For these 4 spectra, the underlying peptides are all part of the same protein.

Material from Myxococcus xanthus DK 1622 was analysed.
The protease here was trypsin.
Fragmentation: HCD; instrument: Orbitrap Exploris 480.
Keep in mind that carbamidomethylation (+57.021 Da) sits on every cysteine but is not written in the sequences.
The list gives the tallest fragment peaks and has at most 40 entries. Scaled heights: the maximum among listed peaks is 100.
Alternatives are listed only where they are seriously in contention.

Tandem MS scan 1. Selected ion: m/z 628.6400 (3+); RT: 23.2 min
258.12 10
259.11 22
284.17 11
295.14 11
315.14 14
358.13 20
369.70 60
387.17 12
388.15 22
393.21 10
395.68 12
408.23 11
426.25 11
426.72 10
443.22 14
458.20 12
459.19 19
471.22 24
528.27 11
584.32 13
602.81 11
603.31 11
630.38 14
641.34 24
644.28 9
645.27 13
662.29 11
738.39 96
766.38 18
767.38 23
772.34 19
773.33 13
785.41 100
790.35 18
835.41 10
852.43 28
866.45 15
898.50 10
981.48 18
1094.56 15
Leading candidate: QFEAWQLENPGSAAAHK (0.99)
Matched peaks: 284.17 y2, 584.32 y6, 641.34 y7, 738.39 y8, 369.70 y8²⁺, 852.43 y9, 426.72 y9²⁺, 981.48 y10, 1094.56 y11, 662.29 b5, 790.35 b6, 835.41 y9-NH3, 602.81 y12-H2O²⁺, 603.31 y12-NH3²⁺, 258.12 b2-H2O, 259.11 b2-NH3, 387.17 b3-H2O, 388.15 b3-NH3, 458.20 b4-H2O, 459.19 b4-NH3, 644.28 b5-H2O, 645.27 b5-NH3, 772.34 b6-H2O, 773.33 b6-NH3, 315.14 internal-WQ

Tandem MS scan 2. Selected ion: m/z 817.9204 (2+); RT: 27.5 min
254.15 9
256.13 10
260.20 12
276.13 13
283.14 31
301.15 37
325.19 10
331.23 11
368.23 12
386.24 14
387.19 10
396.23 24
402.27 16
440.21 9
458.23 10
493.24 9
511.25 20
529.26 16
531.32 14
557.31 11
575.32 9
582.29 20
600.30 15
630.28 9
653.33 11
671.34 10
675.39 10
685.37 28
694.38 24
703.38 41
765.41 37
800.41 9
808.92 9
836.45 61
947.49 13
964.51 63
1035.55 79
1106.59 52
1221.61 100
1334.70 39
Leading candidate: AAGTLDAAQAAYEAALK (0.99)
Matched peaks: 260.20 y2, 331.23 y3, 402.27 y4, 531.32 y5, 694.38 y6, 765.41 y7, 836.45 y8, 964.51 y9, 1035.55 y10, 1106.59 y11, 1221.61 y12, 1334.70 y13, 301.15 b4, 529.26 b6, 600.30 b7, 671.34 b8, 947.49 y9-NH3, 283.14 b4-H2O, 396.23 b5-H2O, 511.25 b6-H2O, 582.29 b7-H2O, 653.33 b8-H2O, 808.92 precursor-H2O²⁺, 387.19 internal-GTLD

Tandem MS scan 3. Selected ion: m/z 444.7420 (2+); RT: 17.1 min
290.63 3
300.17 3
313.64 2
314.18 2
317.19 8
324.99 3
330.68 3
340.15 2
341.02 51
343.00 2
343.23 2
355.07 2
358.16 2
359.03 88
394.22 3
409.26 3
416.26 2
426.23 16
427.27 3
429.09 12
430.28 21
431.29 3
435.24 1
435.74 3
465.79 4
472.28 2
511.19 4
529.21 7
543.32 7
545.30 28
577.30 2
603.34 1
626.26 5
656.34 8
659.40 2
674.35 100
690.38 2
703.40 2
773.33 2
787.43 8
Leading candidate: TLEDLAAR (0.99)
Matched peaks: 317.19 y3, 430.28 y4, 545.30 y5, 674.35 y6, 787.43 y7, 394.22 y7²⁺, 300.17 y3-NH3, 656.34 y6-H2O, 435.74 precursor-H2O²⁺, 340.15 internal-LED-H2O, 358.16 internal-LED
Looks chimeric with: ECKEPFAEVPK, 3+, precursor 445.22. Ions: 343.23 y3, 472.28 y4, 543.32 y5, 690.38 y6

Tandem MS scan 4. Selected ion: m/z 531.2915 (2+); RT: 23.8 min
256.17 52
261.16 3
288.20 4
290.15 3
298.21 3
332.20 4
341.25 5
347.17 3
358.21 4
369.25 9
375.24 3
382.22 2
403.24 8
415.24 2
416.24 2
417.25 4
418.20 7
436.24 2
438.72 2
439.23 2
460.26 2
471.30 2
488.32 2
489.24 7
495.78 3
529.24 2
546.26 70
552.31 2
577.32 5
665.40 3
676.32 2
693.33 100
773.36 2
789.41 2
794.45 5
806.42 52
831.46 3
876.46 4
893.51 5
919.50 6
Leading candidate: AAILFGAGDAR (0.99)
Matched peaks: 418.20 y4, 489.24 y5, 546.26 y6, 693.33 y7, 347.17 y7²⁺, 806.42 y8, 919.50 y9, 256.17 b3, 369.25 b4, 529.24 y6-NH3, 341.25 a4, 261.16 internal-LF, 298.21 internal-AIL

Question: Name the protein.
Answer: TPR domain protein (MXAN_1948, Q1DAY7).

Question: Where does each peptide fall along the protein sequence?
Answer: AAGTLDAAQAAYEAALK (946-962), QFEAWQLENPGSAAAHK (1155-1171), AAILFGAGDAR (1208-1218), TLEDLAAR (1290-1297).

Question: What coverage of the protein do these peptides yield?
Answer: Of 1426 residues, they cover 53 (4%).